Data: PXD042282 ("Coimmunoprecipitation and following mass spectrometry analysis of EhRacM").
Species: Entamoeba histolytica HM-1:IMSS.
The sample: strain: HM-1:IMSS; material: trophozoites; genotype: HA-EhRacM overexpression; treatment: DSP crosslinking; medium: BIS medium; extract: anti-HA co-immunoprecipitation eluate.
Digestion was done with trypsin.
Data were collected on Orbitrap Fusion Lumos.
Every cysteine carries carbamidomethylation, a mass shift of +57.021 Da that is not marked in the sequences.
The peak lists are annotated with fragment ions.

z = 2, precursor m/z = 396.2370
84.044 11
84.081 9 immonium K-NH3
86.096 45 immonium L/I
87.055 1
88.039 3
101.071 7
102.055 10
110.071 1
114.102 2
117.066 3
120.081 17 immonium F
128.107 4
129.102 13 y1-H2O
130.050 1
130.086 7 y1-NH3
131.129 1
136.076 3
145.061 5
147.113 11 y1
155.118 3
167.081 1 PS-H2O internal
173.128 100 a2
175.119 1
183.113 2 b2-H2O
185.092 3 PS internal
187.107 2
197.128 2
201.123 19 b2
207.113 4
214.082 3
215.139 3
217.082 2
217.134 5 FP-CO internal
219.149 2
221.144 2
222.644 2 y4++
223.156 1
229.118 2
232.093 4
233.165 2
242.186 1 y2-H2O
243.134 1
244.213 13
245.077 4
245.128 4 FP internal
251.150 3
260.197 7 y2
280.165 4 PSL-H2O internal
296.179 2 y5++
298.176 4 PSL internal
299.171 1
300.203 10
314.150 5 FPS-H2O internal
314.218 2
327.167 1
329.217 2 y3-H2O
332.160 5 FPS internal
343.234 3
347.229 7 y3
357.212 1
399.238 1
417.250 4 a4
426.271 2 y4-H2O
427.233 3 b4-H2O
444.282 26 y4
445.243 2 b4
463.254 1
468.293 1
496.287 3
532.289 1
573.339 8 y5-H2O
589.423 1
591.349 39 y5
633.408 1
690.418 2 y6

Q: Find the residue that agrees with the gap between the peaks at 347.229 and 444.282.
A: The gap equals 97.053 and corresponds to proline (P), which has a residue mass of 97.053.

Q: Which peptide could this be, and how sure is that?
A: TVFPSLK - 99%